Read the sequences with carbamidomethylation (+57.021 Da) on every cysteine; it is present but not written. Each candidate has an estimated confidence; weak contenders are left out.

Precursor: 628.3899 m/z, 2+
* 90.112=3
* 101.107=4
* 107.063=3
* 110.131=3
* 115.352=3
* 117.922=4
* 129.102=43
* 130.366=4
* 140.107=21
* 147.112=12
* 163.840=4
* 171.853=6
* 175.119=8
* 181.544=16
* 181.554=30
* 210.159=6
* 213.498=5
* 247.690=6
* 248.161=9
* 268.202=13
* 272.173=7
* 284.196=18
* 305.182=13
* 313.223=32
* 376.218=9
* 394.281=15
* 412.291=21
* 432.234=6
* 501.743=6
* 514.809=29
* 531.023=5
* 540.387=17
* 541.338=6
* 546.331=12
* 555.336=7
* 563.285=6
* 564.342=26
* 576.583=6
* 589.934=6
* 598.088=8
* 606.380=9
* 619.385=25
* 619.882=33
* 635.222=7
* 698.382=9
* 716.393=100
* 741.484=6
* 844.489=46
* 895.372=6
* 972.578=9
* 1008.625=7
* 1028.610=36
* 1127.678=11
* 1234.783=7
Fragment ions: y1 (147.112); y2 (248.161); y3 (305.182); y4 (376.218); y8 (716.393); y9 (844.489); y10 (1028.610); y10^2 (514.809); y11 (1127.678); y11^2 (564.342); b3 (412.291); b4 (540.387); b10 (1008.625); b11^2 (555.336); y1-18 (129.102); y8-18 (698.382); b2-18 (210.159); b3-18 (394.281); b11-18^2 (546.331); a1 (101.107); precursor-18^2 (619.385); precursor-17^2 (619.882); internal-VK(prop) (284.196); internal-K(prop)K (313.223)
Interpretation: KVK(prop)KPATAAGTK
Est. probability: 90%
Modified residues: propionylation on K3; Precursor error: -0.6 ppm; Cleavages seen: 8 of 11; Protein match: Histone H1.3 (H1-3, P16402); Protein positions: 158-169; Precursor neutral mass: 1254.765 Da; Residues the ladder does not order: P5-A8

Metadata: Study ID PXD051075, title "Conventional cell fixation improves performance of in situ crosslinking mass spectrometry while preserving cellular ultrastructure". Species in the dataset: Escherichia coli and Homo sapiens. Sample conditions: strain: A549; material: cells; treatment: 4% formaldehyde fixation; dose: 1 mM labeling reagent; time: 30 min labeling; medium: Ham's F-12K with 10% FBS. Protease used: trypsin. Spectra were acquired by HCD fragmentation; the instrument was Orbitrap Eclipse.